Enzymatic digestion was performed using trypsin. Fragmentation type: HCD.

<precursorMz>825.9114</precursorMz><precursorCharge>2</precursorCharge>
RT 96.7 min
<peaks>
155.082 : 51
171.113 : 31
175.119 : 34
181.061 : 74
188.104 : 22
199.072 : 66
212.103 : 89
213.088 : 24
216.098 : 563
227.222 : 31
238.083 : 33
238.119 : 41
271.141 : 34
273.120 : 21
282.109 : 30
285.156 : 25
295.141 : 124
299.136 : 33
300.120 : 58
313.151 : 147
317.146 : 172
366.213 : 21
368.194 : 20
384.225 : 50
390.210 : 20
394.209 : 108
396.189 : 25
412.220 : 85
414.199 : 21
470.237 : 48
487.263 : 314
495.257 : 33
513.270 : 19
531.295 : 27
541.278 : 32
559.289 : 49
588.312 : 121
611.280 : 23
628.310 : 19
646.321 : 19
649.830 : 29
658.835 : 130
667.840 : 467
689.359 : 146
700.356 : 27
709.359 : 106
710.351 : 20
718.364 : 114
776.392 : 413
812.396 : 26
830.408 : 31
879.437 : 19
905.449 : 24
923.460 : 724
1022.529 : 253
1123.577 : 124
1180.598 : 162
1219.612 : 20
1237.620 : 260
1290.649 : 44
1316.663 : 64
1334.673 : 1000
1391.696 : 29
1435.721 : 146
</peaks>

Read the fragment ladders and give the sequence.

The precursor sits at m/z 825.9114 with charge 2+, so the neutral mass is 1649.808 Da.

Starting from water plus a proton (19.018), the y series reads from the C-terminus:
y1 175.119: +156.101 = R
y? 390.210: +215.091 = possibly N + T, or Q + S (order not shown)
y? 487.263: +97.053 = P
y? 588.312: +101.049 = T
y? 689.359: +101.047 = T
y? 776.392: +87.033 = S
y? 923.460: +147.068 = F
y? 1022.529: +99.069 = V
y? 1123.577: +101.048 = T
y? 1180.598: +57.021 = G
y? 1237.620: +57.022 = G
y? 1334.673: +97.053 = P
y? 1435.721: +101.048 = T
Delta (MH+ - last y): 215.09 = possibly N + T, or Q + S (order not shown)

b series, reading in from the N-terminus, initial value a proton (1.007):
b2 216.098: +215.091 = possibly N + T, or Q + S (order not shown)
b3 317.146: +101.048 = T
b4 414.199: +97.053 = P

What the steps support is [215.091 Da]TPGGTVFSTTP[215.091 Da]R; they leave the rest open.

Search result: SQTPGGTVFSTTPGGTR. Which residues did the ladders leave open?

215.091 = SQ (calculated 215.091)
215.091 = GGT (calculated 215.091)
The whole peptide comes to 1649.801 Da, against 1649.808 measured.

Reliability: 99%
Fragment annotation:
155.082  int PG
175.119  y1
188.104  a2
199.072  b2-NH3
212.103  int PGG
216.098  b2
299.136  b3-H2O
300.120  b3-NH3
313.151  int TPGG
317.146  b3
390.210  y4
396.189  b4-H2O
412.220  int PGGTV
414.199  b4
470.237  y5-NH3
487.263  y5
559.289  int PGGTVF
588.312  y6
611.280  b7-H2O
658.835  y14-H2O 2+
667.840  y14 2+
689.359  y7
709.359  y15-H2O 2+
710.351  b8-H2O
718.364  y15 2+
776.392  y8
905.449  y9-H2O
923.460  y9
1022.529  y10
1123.577  y11
1180.598  y12
1219.612  y13-H2O
1237.620  y13
1316.663  y14-H2O
1334.673  y14
1435.721  y15